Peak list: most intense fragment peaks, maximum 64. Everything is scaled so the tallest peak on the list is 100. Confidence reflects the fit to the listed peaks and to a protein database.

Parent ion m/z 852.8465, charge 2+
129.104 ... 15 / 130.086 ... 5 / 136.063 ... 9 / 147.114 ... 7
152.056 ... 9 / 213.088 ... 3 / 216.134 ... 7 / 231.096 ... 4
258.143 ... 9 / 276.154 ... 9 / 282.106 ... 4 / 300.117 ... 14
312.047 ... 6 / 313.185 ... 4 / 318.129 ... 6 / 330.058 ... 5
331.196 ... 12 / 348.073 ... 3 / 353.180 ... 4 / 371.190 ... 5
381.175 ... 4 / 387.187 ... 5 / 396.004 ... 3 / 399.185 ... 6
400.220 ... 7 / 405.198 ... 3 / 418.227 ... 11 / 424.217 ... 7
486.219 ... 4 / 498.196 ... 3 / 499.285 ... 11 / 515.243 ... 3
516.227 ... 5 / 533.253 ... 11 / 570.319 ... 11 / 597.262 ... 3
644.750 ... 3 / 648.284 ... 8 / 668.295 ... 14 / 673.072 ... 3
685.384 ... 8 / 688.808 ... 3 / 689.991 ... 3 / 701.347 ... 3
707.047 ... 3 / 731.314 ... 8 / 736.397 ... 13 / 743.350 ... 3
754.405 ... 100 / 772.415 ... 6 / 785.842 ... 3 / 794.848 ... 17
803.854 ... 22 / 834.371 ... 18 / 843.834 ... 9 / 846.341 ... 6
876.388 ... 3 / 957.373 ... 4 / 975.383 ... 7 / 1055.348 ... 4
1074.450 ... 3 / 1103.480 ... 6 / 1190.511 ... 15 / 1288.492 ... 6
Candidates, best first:
#1 ETSVSKEDT(+79.97)DQEEK	almost certain
Monoisotopic mass: 1703.6775 Da
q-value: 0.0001
Identified fragments: 147.114 is y1 | 276.154 is y2 | 405.198 is y3 | 533.253 is y4 | 648.284 is y5 | 1288.492 is y10 | 644.750 is y10^2+ | 231.096 is b2 | 318.129 is b3 | 876.388 is b8 | 129.104 is y1-H2O | 130.086 is y1-NH3 | 258.143 is y2-H2O | 387.187 is y3-H2O | 515.243 is y4-H2O | 516.227 is y4-NH3 | 731.314 is y6-H3PO4 | 846.341 is y7-H3PO4 | 975.383 is y8-H3PO4 | 1055.348 is y8-H2O | 1103.480 is y9-H3PO4 | 1190.511 is y10-H3PO4 | 688.808 is y12-H3PO4^2+ | 213.088 is b2-H2O | 300.117 is b3-H2O | 399.185 is b4-H2O | 486.219 is b5-H2O | 743.350 is b7-H2O | 1074.450 is b10-H3PO4 | 803.854 is precursor-H3PO4^2+ | 843.834 is precursor-H2O^2+

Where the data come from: Organisms in this study: Macaca mulatta and Rattus norvegicus. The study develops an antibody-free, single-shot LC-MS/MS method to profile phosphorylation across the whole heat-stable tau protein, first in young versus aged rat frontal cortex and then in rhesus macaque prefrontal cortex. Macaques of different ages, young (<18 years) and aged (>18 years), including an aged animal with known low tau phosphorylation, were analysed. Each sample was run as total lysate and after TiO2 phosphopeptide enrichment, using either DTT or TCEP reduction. Enzymatic digestion was performed using trypsin. These spectra were measured on Q Exactive.